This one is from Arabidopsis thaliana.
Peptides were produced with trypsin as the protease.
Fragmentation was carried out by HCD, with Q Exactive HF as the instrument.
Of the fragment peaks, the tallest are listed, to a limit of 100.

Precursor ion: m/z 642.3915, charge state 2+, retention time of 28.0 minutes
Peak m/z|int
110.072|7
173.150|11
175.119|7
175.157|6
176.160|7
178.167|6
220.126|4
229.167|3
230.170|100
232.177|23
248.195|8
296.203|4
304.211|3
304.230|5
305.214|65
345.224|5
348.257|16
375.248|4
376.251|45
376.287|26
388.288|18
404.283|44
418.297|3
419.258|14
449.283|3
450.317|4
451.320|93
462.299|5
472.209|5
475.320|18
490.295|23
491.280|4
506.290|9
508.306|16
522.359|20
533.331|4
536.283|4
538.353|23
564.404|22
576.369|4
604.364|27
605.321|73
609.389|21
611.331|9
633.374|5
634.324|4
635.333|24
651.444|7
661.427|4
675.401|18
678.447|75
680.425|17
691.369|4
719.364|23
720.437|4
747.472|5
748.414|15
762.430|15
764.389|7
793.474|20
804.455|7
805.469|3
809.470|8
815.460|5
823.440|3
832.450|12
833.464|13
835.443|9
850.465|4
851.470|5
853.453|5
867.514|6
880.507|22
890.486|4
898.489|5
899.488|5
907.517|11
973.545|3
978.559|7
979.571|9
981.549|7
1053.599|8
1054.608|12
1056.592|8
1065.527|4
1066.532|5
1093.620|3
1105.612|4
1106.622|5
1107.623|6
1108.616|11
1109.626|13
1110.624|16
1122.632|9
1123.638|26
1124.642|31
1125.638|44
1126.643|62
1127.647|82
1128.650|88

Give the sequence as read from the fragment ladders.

The 2+ precursor ion, m/z 642.3915, has neutral mass 1282.768 Da.

From the C-terminus, the y series, with water plus one proton (19.018) as its origin:
y1 451.320: +432.302 = K(+304.21)
y2 522.359: +71.039 = A
y3 609.389: +87.030 = S
y4 680.425: +71.036 = A
y5 809.470: +129.045 = E
y6 880.507: +71.037 = A
Going from the last y ion to the whole peptide (MH+): 403.27 = V with the terminal +304.21

b fragments, read from the N-terminus, starting with one proton (1.007):
b1 404.283: +403.276 = V with the terminal +304.21
b2 475.320: +71.037 = A
b3 604.364: +129.044 = E
b4 675.401: +71.037 = A
b5 762.430: +87.029 = S
b6 833.464: +71.034 = A
From the final b ion to the full peptide (MH+, water subtracted): 432.30 = K(+304.21)

Match: (tmtpro)-VAEASAK(tmtpro), calculated mass 1282.774 Da.

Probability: 99%
Annotated peaks: y1 +K(tmtpro) at 451.320, y2 +A at 522.359, y3 +S at 609.389, y4 +A at 680.425, y5 +E at 809.470, y6 +A at 880.507, b1 +(tmtpro)-V at 404.283, b2 +A at 475.320, b3 +E at 604.364, b4 +A at 675.401, b5 +S at 762.430, b6 +A at 833.464, b6-H2O at 815.460, a1 at 376.287, a3 at 576.369, a6 at 805.469, whole tag at 305.214